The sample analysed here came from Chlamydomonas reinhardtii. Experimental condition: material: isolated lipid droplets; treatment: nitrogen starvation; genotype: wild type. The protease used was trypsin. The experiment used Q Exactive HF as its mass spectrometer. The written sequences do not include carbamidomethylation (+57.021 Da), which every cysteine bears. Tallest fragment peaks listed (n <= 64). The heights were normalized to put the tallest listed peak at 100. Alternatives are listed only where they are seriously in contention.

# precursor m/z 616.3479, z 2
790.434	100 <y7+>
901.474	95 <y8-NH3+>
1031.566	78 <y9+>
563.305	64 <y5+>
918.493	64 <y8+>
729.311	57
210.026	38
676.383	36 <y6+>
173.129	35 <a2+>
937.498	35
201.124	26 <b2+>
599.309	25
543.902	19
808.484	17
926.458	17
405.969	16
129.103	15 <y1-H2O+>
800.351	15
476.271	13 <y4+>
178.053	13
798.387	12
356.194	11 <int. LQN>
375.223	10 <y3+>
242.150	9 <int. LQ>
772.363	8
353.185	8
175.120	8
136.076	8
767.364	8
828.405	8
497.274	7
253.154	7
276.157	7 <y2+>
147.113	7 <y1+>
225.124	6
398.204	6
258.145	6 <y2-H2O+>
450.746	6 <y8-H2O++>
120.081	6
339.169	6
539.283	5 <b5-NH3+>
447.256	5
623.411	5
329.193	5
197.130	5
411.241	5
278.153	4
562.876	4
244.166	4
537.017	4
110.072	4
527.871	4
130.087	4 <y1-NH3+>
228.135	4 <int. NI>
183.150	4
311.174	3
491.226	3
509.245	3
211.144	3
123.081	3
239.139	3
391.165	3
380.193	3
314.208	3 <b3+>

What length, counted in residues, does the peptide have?
11 residues in total.

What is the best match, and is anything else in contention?
SLLQNISTVEK, firm

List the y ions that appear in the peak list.
y1, y2, y3, y4, y5, y6, y7, y8 and y9.

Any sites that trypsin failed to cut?
Zero missed sites.